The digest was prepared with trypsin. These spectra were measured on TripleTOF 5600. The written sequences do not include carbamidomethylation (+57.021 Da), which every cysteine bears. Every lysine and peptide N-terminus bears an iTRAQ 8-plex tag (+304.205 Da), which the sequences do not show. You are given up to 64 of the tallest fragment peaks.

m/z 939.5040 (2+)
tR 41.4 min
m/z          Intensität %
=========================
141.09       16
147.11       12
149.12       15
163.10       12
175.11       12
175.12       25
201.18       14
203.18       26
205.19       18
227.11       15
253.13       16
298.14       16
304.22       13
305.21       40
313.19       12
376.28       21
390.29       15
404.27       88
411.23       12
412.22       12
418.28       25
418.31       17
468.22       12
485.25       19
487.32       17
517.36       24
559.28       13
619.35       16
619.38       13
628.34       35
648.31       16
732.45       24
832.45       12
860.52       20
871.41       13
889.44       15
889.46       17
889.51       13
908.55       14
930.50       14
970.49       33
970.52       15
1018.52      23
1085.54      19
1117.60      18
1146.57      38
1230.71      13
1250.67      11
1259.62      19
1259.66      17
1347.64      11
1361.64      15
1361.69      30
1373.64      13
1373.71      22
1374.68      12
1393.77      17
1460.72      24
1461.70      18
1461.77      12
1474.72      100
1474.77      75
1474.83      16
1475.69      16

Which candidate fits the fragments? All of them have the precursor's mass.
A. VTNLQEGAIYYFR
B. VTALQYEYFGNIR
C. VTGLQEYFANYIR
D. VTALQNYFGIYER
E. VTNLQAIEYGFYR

The peptide is VTNLQEGAIYYFR (A). Matches (b and y ions) = 16 for A, 4 for B, 4 for C, 4 for D and 11 for E.

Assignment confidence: near certain
Labelled peaks: y1 at 175.12 | whole tag at 305.21 | b1 at 404.27 | y3-NH3 at 468.22 | y3 at 485.25 | b2-H2O at 487.32 | b3 at 619.38 | y4 at 648.31 | b4 at 732.45 | y6 at 832.45 | b5 at 860.52 | y7 at 889.46 | parent-H2O^2+ at 930.50 | y8 at 1018.52 | b8 at 1117.60 | y9 at 1146.57 | b9 at 1230.71 | y10 at 1259.66 | y11 at 1373.71 | b10 at 1393.77 | y12 at 1474.72